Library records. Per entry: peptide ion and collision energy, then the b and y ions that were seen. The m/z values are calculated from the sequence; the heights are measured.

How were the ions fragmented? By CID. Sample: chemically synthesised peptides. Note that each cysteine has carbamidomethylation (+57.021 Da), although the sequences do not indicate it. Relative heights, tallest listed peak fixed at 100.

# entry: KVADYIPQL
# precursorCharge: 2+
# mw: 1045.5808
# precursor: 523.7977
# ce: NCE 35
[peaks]
1. 260.160,1 y2
2. 299.208,2 b3
3. 357.213,84 y3
4. 414.235,2 b4
5. 458.250,33 b8^2+
6. 470.297,12 y4
7. 577.298,12 b5
8. 633.361,1 y5
9. 690.382,100 b6
10. 787.435,2 b7
11. 915.493,14 b8

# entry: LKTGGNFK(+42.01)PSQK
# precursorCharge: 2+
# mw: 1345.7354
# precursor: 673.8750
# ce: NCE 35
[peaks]
1. 242.186,20 b2
2. 275.171,1 y2
3. 286.164,5 b6^2+
4. 343.234,5 b3
5. 359.698,3 b7^2+
6. 362.203,4 y3
7. 400.255,3 b4
8. 444.751,1 b8^2+
9. 445.740,3 y7^2+
10. 457.277,3 b5
11. 459.256,73 y4
12. 474.251,5 y8^2+
13. 502.762,3 y9^2+
14. 553.285,5 y10^2+
15. 571.320,6 b6
16. 600.822,7 b11^2+
17. 617.333,31 y11^2+
18. 629.362,24 y5
19. 718.388,9 b7
20. 776.430,15 y6
21. 888.494,66 b8
22. 890.473,9 y7
23. 947.495,13 y8
24. 985.547,3 b9
25. 1004.516,36 y9
26. 1072.579,6 b10
27. 1105.564,100 y10
28. 1200.637,14 b11

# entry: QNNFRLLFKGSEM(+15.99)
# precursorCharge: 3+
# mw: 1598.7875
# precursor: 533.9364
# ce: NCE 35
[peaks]
1. 166.053,10 y1
2. 357.152,10 b3
3. 387.206,7 b6^2+
4. 414.202,2 y7^2+
5. 439.149,7 y4
6. 443.748,10 b7^2+
7. 470.744,12 y8^2+
8. 517.283,10 b8^2+
9. 548.795,20 y9^2+
10. 567.244,12 y5
11. 581.330,5 b9^2+
12. 609.841,5 b10^2+
13. 622.329,22 y10^2+
14. 679.350,49 y11^2+
15. 714.313,100 y6
16. 717.878,34 b12^2+
17. 736.372,20 y12^2+
18. 773.405,2 b6
19. 827.397,17 y7
20. 940.481,5 y8

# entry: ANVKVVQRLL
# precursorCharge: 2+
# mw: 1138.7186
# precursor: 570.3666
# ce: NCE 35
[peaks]
1. 186.087,14 b2
2. 285.156,13 b3
3. 306.197,1 b6^2+
4. 314.711,11 y5^2+
5. 370.227,2 b7^2+
6. 401.287,11 y3
7. 413.251,9 b4
8. 428.292,36 y7^2+
9. 448.277,19 b8^2+
10. 477.827,30 y8^2+
11. 504.819,16 b9^2+
12. 512.319,45 b5
13. 529.346,26 y4
14. 534.848,22 y9^2+
15. 611.388,11 b6
16. 628.414,82 y5
17. 727.482,100 y6
18. 739.446,5 b7
19. 855.577,30 y7
20. 895.547,1 b8
21. 954.646,7 y8

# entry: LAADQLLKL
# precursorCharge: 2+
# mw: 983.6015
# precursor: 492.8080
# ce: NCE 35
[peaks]
1. 185.128,9 b2
2. 260.197,19 y2
3. 365.229,3 y6^2+
4. 371.193,24 b4
5. 373.281,51 y3
6. 400.747,7 y7^2+
7. 427.261,100 b8^2+
8. 436.266,49 y8^2+
9. 486.365,7 y4
10. 499.251,6 b5
11. 612.335,71 b6
12. 614.424,1 y5
13. 725.419,40 b7
14. 853.514,47 b8
15. 871.525,6 y8

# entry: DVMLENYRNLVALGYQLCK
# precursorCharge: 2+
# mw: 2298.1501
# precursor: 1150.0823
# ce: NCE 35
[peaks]
1. 420.228,12 y3
2. 548.286,9 y4
3. 588.270,2 b5
4. 624.806,4 b10^2+
5. 709.858,5 b12^2+
6. 711.349,12 y5
7. 768.371,79 y6
8. 794.911,2 b14^2+
9. 799.430,4 y13^2+
10. 856.451,29 y14^2+
11. 865.376,4 b7
12. 881.455,39 y7
13. 920.972,7 y15^2+
14. 940.472,12 b16^2+
15. 952.492,82 y8
16. 977.514,14 y16^2+
17. 1021.477,12 b8
18. 1043.035,7 y17^2+
19. 1051.560,21 y9
20. 1077.030,2 b18^2+
21. 1092.569,80 y18^2+
22. 1135.520,7 b9
23. 1164.645,4 y10
24. 1248.604,25 b10
25. 1278.688,9 y11
26. 1347.673,100 b11
27. 1418.710,64 b12
28. 1434.789,9 y12
29. 1531.794,98 b13
30. 1588.815,18 b14
31. 1597.852,5 y13
32. 1711.895,5 y14
33. 1751.879,21 b15
34. 1840.937,5 y15
35. 1879.937,16 b16
36. 1993.021,16 b17

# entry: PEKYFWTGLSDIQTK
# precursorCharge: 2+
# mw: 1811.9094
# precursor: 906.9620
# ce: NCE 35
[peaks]
1. 355.198,19 b3
2. 376.219,6 y3
3. 402.727,1 y7^2+
4. 431.237,2 y8^2+
5. 481.761,1 y9^2+
6. 489.303,37 y4
7. 518.261,36 b4
8. 604.330,12 y5
9. 605.301,3 b10^2+
10. 648.335,3 y11^2+
11. 662.814,2 b11^2+
12. 665.329,31 b5
13. 691.362,36 y6
14. 783.385,4 b13^2+
15. 793.914,78 y13^2+
16. 804.446,13 y7
17. 833.909,9 b14^2+
18. 851.409,57 b6
19. 858.436,10 y14^2+
20. 861.468,75 y8
21. 952.456,40 b7
22. 962.515,88 y9
23. 1009.478,11 b8
24. 1122.562,35 b9
25. 1148.595,100 y10
26. 1209.594,12 b10
27. 1295.663,82 y11
28. 1324.621,37 b11
29. 1437.705,19 b12
30. 1458.726,51 y12
31. 1565.763,13 b13
32. 1586.821,4 y13
33. 1666.811,3 b14

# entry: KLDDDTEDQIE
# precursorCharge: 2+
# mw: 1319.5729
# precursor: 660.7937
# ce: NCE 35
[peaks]
1. 261.145,12 y2
2. 357.213,5 b3
3. 389.203,2 y3
4. 466.696,3 b8^2+
5. 472.240,5 b4
6. 504.230,6 y4
7. 530.725,29 b9^2+
8. 587.267,100 b5
9. 633.273,4 y5
10. 688.315,4 b6
11. 734.320,3 y6
12. 817.357,20 b7
13. 849.347,2 y7
14. 932.384,11 b8
15. 964.374,1 y8
16. 1060.443,92 b9
17. 1079.401,2 y9
18. 1173.527,52 b10

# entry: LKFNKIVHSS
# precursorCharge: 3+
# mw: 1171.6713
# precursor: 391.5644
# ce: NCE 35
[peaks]
1. 193.082,9 y2
2. 242.186,11 b2
3. 271.650,12 y5^2+
4. 316.200,6 b5^2+
5. 330.141,5 y3
6. 335.698,3 y6^2+
7. 372.742,16 b6^2+
8. 422.276,2 b7^2+
9. 429.209,19 y4
10. 466.253,100 y8^2+
11. 490.806,49 b8^2+
12. 503.298,4 b4
13. 530.301,37 y9^2+
14. 534.322,12 b9^2+
15. 542.293,12 y5
16. 631.393,12 b5
17. 670.388,2 y6

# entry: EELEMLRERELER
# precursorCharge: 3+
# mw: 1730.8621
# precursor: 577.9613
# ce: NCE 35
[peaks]
1. 175.119,15 y1
2. 259.092,5 b2
3. 351.698,27 y5^2+
4. 416.220,6 y6^2+
5. 417.246,13 y3
6. 494.270,2 y7^2+
7. 515.747,2 b8^2+
8. 546.288,13 y4
9. 550.812,2 y8^2+
10. 593.798,10 b9^2+
11. 616.332,16 y9^2+
12. 658.319,15 b10^2+
13. 680.854,5 y10^2+
14. 714.861,11 b11^2+
15. 737.396,16 y11^2+
16. 779.383,100 b12^2+
17. 801.917,3 y12^2+
18. 901.445,2 b7
19. 1030.487,6 b8

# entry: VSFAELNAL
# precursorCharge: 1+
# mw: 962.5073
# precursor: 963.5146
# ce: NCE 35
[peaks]
1. 430.266,2 y4
2. 534.256,6 b5
3. 559.309,4 y5
4. 630.346,5 y6
5. 647.340,21 b6
6. 761.383,28 b7
7. 777.414,8 y7
8. 832.420,100 b8

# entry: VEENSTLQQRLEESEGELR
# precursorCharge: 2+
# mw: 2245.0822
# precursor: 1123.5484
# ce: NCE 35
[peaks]
1. 472.204,1 b4
2. 474.267,23 y4
3. 603.310,3 y5
4. 609.310,2 y10^2+
5. 673.339,4 y11^2+
6. 690.342,35 y6
7. 737.368,3 y12^2+
8. 773.368,1 b7
9. 793.910,5 y13^2+
10. 819.384,29 y7
11. 844.434,7 y14^2+
12. 887.950,8 y15^2+
13. 901.426,1 b8
14. 944.972,51 y16^2+
15. 948.427,12 y8
16. 1009.493,100 y17^2+
17. 1029.485,1 b9
18. 1061.511,22 y9
19. 1074.014,2 y18^2+
20. 1185.586,9 b10
21. 1217.612,2 y10
22. 1298.670,5 b11
23. 1345.671,1 y11
24. 1427.713,33 b12
25. 1556.755,34 b13
26. 1643.787,3 b14
27. 1772.830,27 b15
28. 1774.893,3 y15
29. 1829.851,4 b16
30. 1958.894,24 b17

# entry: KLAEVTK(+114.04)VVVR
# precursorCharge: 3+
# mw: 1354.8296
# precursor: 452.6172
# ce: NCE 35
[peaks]
1. 157.115,3 b3^2+
2. 175.119,13 y1
3. 187.132,2 y3^2+
4. 236.666,3 y4^2+
5. 242.186,2 b2
6. 271.171,2 b5^2+
7. 274.187,37 y2
8. 313.223,6 b3
9. 321.695,3 b6^2+
10. 357.735,41 y5^2+
11. 373.256,84 y3
12. 408.259,40 y6^2+
13. 442.266,18 b4
14. 442.764,55 b7^2+
15. 457.793,10 y7^2+
16. 472.324,100 y4
17. 492.298,28 b8^2+
18. 522.314,6 y8^2+
19. 541.334,54 b5
20. 557.833,15 y9^2+
21. 591.366,8 b10^2+
22. 614.375,22 y10^2+
23. 642.382,25 b6
24. 714.462,10 y5
25. 815.510,3 y6
26. 884.520,4 b7

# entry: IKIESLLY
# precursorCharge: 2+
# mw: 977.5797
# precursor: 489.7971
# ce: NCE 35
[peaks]
1. 182.081,44 y1
2. 242.186,10 b2
3. 295.165,42 y2
4. 355.270,3 b3
5. 399.260,24 b7^2+
6. 408.249,5 y3
7. 433.255,2 y7^2+
8. 484.313,5 b4
9. 495.281,2 y4
10. 571.345,3 b5
11. 624.324,3 y5
12. 684.429,30 b6
13. 737.408,19 y6
14. 797.513,100 b7
15. 865.503,3 y7